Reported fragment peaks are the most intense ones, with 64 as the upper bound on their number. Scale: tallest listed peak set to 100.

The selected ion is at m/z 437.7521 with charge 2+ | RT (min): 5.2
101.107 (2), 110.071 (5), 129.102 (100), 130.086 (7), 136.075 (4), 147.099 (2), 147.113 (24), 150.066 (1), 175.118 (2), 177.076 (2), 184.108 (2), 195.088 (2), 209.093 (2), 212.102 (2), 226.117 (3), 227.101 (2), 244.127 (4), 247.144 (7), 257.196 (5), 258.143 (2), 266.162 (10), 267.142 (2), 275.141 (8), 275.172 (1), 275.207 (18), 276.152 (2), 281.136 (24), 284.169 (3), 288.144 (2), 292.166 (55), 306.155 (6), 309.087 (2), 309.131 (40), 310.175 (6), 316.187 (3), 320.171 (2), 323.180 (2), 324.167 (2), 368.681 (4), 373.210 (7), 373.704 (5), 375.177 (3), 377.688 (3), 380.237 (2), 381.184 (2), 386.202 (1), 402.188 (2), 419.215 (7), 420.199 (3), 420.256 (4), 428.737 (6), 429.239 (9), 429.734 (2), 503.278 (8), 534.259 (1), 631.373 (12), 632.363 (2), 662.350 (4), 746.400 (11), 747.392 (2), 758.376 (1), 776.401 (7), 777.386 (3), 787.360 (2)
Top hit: KDKKCPR (90%)
Mods: none | Elemental formula: C36H67N13O10S | Calculated monoisotopic mass: 873.4855 Da | Bonds covered: 5 of 6 | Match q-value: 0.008 | Taxon: Akkermansia muciniphila | Measured neutral mass: 873.490 Da
Peak annotations:
m/z 101.107: a1
m/z 175.118: y1
m/z 226.117: b2-H2O
m/z 227.101: b2-NH3
m/z 244.127: b2
m/z 316.187: y5²⁺
m/z 373.704: y6²⁺
m/z 375.177: y3
m/z 428.737: precursor-H2O²⁺
m/z 429.239: precursor-NH3²⁺
m/z 503.278: y4
m/z 631.373: y5
m/z 746.400: y6

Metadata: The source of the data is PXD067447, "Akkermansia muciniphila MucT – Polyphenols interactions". Organism(s): Akkermansia muciniphila ATCC BAA-835. The sample: strain: MucT (ATCC BAA-835); material: cells; medium: basal medium; treatment: vehicle control; time: 21 h. Protein cleavage by trypsin. Setup: Orbitrap Exploris 480, HCD.